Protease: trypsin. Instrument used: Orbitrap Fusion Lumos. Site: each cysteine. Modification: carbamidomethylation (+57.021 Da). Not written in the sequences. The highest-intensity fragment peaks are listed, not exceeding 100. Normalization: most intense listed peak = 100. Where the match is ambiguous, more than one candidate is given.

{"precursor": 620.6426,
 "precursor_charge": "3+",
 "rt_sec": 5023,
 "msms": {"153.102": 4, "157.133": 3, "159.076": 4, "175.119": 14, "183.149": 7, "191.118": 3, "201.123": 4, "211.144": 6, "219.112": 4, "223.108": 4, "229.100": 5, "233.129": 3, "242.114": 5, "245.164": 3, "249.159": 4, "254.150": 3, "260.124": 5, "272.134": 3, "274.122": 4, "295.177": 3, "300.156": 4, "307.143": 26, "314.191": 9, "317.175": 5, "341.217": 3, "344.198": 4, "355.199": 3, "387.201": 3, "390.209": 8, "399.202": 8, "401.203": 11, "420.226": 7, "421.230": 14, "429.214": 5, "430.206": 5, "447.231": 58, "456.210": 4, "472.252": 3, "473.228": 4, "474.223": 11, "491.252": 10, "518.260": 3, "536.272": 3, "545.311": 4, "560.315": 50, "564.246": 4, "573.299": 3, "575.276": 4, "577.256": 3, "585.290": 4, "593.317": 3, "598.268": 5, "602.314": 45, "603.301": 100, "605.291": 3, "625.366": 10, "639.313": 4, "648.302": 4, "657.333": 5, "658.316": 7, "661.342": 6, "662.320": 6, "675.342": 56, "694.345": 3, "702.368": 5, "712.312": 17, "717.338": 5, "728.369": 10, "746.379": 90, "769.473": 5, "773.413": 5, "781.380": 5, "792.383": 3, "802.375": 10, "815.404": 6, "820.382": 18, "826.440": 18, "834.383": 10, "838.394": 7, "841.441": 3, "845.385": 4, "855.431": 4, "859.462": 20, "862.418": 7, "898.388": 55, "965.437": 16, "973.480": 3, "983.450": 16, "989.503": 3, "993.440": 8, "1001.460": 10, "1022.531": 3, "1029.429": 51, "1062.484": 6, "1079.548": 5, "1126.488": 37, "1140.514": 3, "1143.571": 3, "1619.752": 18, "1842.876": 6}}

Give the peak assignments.
b2 at 159.076 | y1 at 175.119 | b3-H2O at 242.114 | b3 at 260.124 | y2-NH3 at 272.134 | int IAD at 300.156 | b4-H2O at 355.199 | y3 at 390.209 | y8-H2O^2 at 421.230 | y4-NH3 at 430.206 | y4 at 447.231 | b5-H2O at 518.260 | b5 at 536.272 | y5 at 560.315 | y11-NH3^2 at 575.276 | b6-H2O at 605.291 | y6-H2O at 657.333 | y6-NH3 at 658.316 | y6 at 675.342 | b7 at 694.345 | y7-H2O at 728.369 | y7 at 746.379 | b8 at 781.380 | y15-NH3^2 at 792.383 | b9-H2O at 820.382 | b9 at 838.394 | y8 at 859.462 | b10-H2O at 983.450 | b10 at 1001.460 | y9 at 1022.531 | y10 at 1079.548

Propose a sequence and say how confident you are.
TGTLYSASGYIADLGTNR
How sure: almost certain

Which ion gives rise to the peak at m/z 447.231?
m/z 447.231 is assigned as y4, that is, the last 4 residues (GTNR), charge 1+.

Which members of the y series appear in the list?
y1, y3, y4, y5, y6, y7, y8, y9 and y10.